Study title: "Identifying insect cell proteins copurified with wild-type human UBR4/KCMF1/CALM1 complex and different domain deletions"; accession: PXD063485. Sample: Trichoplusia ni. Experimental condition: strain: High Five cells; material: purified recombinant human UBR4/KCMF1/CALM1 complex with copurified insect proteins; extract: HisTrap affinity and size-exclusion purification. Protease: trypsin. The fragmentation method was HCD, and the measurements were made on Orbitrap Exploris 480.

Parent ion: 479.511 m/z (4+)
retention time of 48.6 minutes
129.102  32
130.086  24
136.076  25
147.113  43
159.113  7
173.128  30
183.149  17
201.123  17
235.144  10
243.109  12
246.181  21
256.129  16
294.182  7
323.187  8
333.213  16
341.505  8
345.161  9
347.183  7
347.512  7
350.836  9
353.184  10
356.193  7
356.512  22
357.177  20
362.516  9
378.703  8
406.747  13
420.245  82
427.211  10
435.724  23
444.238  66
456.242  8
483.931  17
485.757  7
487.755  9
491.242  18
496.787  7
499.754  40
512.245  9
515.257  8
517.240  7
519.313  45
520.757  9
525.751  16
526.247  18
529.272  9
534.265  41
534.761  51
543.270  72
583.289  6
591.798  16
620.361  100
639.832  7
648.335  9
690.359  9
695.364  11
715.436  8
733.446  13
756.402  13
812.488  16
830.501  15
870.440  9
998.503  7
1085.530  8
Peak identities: 129.102: y1-H2O+, 130.086: y1-NH3+, 147.113: y1+, 173.128: TV-CO internal, 201.123: TV internal, 243.109: QN internal, 246.181: y2+, 333.213: y3+, 356.193: LQN internal, 357.177: DLQ internal, 362.516: b9+++, 378.703: b6++, 406.747: y8-H2O++, 420.245: y4+, 427.211: b7-NH3++, 435.724: b7++, 491.242: b8-NH3++, 499.754: b8++, 515.257: b4+, 519.313: y5+, 534.265: b9-H2O++, 534.761: b9-NH3++, 543.270: b9++, 583.289: b10-NH3++, 591.798: b10++, 620.361: y6+, 639.832: b11-NH3++, 648.335: b11++, 715.436: y7-H2O+, 733.446: y7+, 756.402: b6+, 812.488: y8-H2O+, 830.501: y8+, 870.440: b7+, 998.503: b8+, 1085.530: b9+
Top candidate: DKRDLQNQSPLTVSSVK
Confidence: near certain
Lower-ranked matches: none close
Modifications: none
Molecular formula: C80H139N25O29
Share of listed intensity explained: 71%
Bond coverage: 12 of 16
Protein match: HECT-type E3 ubiquitin transferase (LOC113492745, A0A7E5VD20)
Protein positions: 583-599
Taxon: Trichoplusia ni
Neutral mass: 1914.015 Da